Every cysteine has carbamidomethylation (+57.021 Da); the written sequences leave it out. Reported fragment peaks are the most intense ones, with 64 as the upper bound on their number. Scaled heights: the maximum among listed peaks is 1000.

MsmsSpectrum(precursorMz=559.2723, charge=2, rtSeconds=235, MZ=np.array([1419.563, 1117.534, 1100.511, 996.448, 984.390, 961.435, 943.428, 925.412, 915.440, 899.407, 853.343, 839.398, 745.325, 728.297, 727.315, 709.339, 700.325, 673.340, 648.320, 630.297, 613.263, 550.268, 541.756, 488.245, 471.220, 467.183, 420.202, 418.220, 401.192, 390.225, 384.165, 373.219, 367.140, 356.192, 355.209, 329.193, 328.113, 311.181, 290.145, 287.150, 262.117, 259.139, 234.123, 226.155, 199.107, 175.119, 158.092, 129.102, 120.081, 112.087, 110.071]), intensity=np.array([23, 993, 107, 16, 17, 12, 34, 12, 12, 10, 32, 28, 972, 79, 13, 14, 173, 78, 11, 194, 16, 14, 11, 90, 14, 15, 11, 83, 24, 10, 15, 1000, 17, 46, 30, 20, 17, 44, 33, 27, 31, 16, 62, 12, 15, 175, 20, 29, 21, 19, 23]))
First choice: NFRPDDPTR
Match probability: 99%
Error: -1.0 ppm
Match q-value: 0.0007
Stretches of unproven order: N1-F2, P4-D5, P7-T8
Explained peaks:
112.087,R-NH3 immonium
120.081,F immonium
158.092,y(1)-NH3+
175.119,y(1)+
199.107,internal-PT
234.123,a(2)+
259.139,y(2)-NH3+
262.117,b(2)+
328.113,internal-PDD
355.209,y(3)-H2O+
356.192,y(3)-NH3+
373.219,y(3)+
390.225,a(3)+
401.192,b(3)-NH3+
418.220,b(3)+
420.202,y(7)-NH3++
471.220,y(4)-NH3+
488.245,y(4)+
550.268,precursor-H2O++
630.297,b(5)+
700.325,y(6)+
727.315,b(6)-H2O+
728.297,b(6)-NH3+
745.325,b(6)+
839.398,y(7)-NH3+
925.412,b(8)-H2O+
943.428,b(8)+
1117.534,precursor+

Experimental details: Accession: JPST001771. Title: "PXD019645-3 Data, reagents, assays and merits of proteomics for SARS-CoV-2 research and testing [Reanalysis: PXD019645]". Sample conditions: material: cells. Digestion of the proteins employed trypsin. Note that the instrument was Orbitrap Fusion Lumos.